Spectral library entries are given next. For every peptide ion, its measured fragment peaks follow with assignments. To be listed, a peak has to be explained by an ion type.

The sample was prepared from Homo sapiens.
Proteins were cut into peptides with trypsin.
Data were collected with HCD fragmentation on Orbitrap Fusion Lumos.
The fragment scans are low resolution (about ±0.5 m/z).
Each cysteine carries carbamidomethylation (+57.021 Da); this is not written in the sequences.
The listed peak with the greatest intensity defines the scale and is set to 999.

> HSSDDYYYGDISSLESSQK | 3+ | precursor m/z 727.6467
157.04 592 b3++
225.09 165 b2+
275.12 178 y2+
362.20 517 y3+
427.19 190 b4+
545.17 231 b9++
687.18 152 b6-H2O+
693.43 214 b12-H2O++
705.26 937 b6+
706.30 439 b6+ iso1
778.40 423 y7+
865.38 816 y8+
866.39 362 y8+ iso1
868.18 999 b7+
869.11 240 b7+ iso1
1031.47 364 b8+
1150.54 264 y11+
1203.41 446 b10+
1204.48 305 b10+ iso1
Estimated probability: 0.99